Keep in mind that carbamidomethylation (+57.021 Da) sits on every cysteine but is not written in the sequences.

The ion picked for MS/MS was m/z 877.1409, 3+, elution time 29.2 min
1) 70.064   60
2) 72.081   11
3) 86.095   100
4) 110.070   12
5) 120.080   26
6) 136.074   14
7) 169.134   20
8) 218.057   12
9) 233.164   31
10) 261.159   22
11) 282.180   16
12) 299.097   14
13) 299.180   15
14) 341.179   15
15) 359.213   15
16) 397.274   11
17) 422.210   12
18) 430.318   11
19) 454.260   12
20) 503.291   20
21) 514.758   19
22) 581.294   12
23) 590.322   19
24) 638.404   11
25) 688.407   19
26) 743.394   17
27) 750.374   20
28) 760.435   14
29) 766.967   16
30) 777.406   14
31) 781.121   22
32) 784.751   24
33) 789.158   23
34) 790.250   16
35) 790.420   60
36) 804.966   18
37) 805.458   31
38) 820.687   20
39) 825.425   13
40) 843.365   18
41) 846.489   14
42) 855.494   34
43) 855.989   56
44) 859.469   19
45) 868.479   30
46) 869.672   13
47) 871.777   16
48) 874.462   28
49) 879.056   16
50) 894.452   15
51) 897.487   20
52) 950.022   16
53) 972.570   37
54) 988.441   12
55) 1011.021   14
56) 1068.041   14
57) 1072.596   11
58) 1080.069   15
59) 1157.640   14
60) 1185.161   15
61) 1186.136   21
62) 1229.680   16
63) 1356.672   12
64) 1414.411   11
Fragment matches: 972.570 y9, 1080.069 y21++, 261.159 b2 +FL, 897.487 y17-NH3++, 233.164 a2, 70.064 imm(P), 72.081 imm(V), 86.095 imm(L/I), 110.070 imm(H), 120.080 imm(F)
Best candidate: FLPISSSSAADIPVHIQIDAITALK and a sodium ion in place of a proton (+21.982 Da), position not fixed by the fragments, 40%
Measured neutral mass: 2628.401 Da

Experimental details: Cleaved with trypsin. Fragmentation was done with CID.